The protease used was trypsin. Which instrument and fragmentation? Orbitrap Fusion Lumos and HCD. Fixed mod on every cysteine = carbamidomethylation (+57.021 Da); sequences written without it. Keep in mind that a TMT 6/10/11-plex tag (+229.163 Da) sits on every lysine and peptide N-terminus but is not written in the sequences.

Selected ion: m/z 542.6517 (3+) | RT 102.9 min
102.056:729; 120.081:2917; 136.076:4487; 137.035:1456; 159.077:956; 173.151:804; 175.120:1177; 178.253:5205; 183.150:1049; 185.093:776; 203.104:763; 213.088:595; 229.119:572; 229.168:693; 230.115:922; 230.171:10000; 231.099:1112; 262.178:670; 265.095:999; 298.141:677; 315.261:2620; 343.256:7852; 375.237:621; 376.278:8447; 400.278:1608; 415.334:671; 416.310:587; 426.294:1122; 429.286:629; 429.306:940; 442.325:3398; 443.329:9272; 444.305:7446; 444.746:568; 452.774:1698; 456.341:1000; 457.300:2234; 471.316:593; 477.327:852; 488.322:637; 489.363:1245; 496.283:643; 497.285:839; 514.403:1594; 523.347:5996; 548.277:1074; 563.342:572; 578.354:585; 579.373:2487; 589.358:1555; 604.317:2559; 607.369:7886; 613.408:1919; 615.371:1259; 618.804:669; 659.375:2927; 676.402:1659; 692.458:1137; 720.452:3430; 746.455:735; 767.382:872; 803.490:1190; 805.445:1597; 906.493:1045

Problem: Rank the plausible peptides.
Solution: ITYLTEH[Oxidation]FK [90%]

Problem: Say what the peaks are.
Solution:
immonium E: 102.056
immonium F: 120.081
immonium Y: 136.076
internal TE-CO: 203.104
internal TE-H2O: 213.088
intact tag: 230.171
internal TE: 231.099
y2^2: 262.178
a1: 315.261
b1: 343.256
y1: 376.278
a2: 416.310
b2-H2O: 426.294
b2: 444.305
y5-H2O^2: 444.746
y2: 523.347
a3: 579.373
b3-H2O: 589.358
b3: 607.369
y3-NH3: 659.375
y3: 676.402
a4: 692.458
b4: 720.452
b5-H2O: 803.490
y4: 805.445
y5: 906.493

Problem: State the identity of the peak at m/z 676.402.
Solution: m/z 676.402: y3, the last 3 residues (HFK), charge 1+.